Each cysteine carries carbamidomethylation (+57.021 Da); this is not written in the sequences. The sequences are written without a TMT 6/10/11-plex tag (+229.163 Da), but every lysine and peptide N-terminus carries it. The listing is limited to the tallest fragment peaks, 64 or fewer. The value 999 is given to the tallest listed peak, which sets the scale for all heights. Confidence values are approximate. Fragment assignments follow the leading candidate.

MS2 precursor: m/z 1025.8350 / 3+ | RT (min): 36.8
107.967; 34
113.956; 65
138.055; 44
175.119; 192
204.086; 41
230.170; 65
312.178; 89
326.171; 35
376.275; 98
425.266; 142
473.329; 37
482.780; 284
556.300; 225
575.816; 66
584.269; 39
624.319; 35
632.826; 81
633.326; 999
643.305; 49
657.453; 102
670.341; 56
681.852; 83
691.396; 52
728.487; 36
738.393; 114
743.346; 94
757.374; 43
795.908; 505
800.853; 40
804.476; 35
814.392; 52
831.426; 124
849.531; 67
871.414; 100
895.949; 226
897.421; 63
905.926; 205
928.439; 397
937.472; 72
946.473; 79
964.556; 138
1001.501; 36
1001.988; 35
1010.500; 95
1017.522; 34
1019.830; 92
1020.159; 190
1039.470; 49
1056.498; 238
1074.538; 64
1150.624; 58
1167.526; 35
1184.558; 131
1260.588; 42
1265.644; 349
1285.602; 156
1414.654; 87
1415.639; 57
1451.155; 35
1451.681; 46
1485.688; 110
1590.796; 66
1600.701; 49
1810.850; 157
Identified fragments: 175.119 = y1, 312.178 = y2, 556.300 = y4, 670.341 = y5, 757.374 = y6, 814.392 = y7, 871.414 = y8, 928.439 = y9, 1056.498 = y10, 1184.558 = y11, 1285.602 = y12, 643.305 = y12(2+), 1414.654 = y13, 1485.688 = y14, 743.346 = y14(2+), 1600.701 = y15, 800.853 = y15(2+), 1810.850 = y17, 905.926 = y17(2+), 849.531 = b3, 425.266 = b3(2+), 964.556 = b4, 482.780 = b4(2+), 1150.624 = b6, 575.816 = b6(2+), 1265.644 = b7, 633.326 = b7(2+), 681.852 = b8(2+), 738.393 = b9(2+), 1590.796 = b10, 795.908 = b10(2+), 831.426 = b11(2+), 895.949 = b12(2+), 946.473 = b13(2+), 1010.500 = b14(2+), 1074.538 = b15(2+), 1260.588 = b20(2+), 1039.470 = y10-17, 1167.526 = y11-17, 584.269 = y11-17(2+), 897.421 = y17-17(2+), 624.319 = b7-18(2+), 937.472 = b13-18(2+), 1001.501 = b14-18(2+), 1001.988 = b14-17(2+), 1019.830 = precursor-18(3+), 1020.159 = precursor-17(3+), 326.171 = internal DPL, 230.170 = whole tag
Best candidate: KFDDGEDPLDAETQQGGGSNPFHR [0.99]
Modified residues: only the fixed ones; Formula: C126[13C]8H201N35[15N]2O46; Calculated monoisotopic mass: 3074.4736 Da; Precursor mass error: +3.1 ppm; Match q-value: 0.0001; Organism: Rattus norvegicus

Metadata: The sample was sourced from Rattus norvegicus. Sample conditions: material: adenohypophysis; multiplexed conditions: negative control and GnRH (gonadorelin) treated. The protein sample was treated with trypsin for digestion. Run on Q Exactive HF, fragmented with HCD.